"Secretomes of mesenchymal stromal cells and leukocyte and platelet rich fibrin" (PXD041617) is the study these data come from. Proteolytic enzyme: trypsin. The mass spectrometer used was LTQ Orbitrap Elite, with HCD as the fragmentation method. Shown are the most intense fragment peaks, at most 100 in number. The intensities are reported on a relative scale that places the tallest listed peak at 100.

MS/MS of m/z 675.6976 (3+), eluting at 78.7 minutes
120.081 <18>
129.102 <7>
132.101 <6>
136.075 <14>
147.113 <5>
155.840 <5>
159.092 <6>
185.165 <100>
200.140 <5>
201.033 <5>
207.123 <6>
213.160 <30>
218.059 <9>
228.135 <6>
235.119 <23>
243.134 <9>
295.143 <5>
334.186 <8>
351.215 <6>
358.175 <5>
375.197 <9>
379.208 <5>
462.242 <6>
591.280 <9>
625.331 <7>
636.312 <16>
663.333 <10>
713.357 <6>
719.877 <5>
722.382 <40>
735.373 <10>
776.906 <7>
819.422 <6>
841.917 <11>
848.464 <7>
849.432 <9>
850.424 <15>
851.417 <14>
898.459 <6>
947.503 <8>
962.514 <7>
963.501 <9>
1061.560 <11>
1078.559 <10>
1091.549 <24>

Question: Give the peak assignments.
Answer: y1 = 132.101; a2 = 185.165; internal NL-CO = 200.140; internal PH-CO = 207.123; b2 = 213.160; internal NL = 228.135; internal PH = 235.119; y2-H2O = 243.134; internal PHV = 334.186; b7-H2O++ = 351.215; internal LGAH = 379.208; internal PHVQ = 462.242; y5 = 625.331; y6 = 722.382; y15-NH3++ = 841.917; b8 = 848.464; y15++ = 850.424; y7 = 851.417; y16-NH3++ = 898.459; b17++ = 947.503; y17++ = 963.501; b10 = 1061.560; y9 = 1078.559

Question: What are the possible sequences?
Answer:
- VILGAHQEVNLEPHVQEI	firm, 99%